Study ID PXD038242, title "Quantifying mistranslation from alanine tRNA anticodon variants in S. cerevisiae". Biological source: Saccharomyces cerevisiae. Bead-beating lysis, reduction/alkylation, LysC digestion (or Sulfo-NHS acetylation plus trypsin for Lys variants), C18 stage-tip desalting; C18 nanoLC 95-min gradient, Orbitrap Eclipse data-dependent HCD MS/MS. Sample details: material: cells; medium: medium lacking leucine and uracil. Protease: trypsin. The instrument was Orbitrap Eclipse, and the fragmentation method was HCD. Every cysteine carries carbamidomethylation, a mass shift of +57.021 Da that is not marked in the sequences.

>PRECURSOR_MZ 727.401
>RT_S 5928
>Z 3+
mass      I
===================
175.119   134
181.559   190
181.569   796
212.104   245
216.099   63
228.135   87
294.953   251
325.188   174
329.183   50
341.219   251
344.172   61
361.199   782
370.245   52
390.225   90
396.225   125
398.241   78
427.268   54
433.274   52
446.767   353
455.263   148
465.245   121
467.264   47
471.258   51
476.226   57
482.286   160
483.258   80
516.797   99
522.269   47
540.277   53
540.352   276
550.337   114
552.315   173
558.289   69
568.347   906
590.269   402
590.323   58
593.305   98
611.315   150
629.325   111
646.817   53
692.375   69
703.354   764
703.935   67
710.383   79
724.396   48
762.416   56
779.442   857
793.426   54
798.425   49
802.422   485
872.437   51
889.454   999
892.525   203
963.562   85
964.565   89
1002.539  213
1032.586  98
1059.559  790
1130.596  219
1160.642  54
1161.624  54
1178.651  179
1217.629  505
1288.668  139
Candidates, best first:
1) (ac)-LGKGGIPNLASAGLSVLNDWR	70%
2) LGK(ac)GGIPNLASAGLSVLNDWR	30%
Neutral mass: 2179.181 Da
Annotated peaks (top candidate): 175.119 y1, 361.199 y2, 476.226 y3, 590.269 y4, 703.354 y5, 802.422 y6, 889.454 y7, 1002.539 y8, 1059.559 y9, 1130.596 y10, 1217.629 y11, 1288.668 y12, 341.219 b3, 398.241 b4, 455.263 b5, 228.135 b5++, 568.347 b6, 779.442 b8, 390.225 b8++, 892.525 b9, 446.767 b9++, 963.562 b10, 482.286 b10++, 1178.651 b13, 344.172 y2-NH3, 692.375 y13-H2O++, 550.337 b6-H2O, 762.416 b8-NH3, 1032.586 b11-H2O, 516.797 b11-H2O++, 552.315 b12-H2O++, 1160.642 b13-H2O, 1161.624 b13-NH3, 370.245 a4, 427.268 a5, 540.352 a6, 212.104 int. PN, 216.099 int. SAG, 325.188 int. IPN, 329.183 int. SAGL, 396.225 int. PNLA, 483.258 int. PNLAS, 964.565 b10 isotope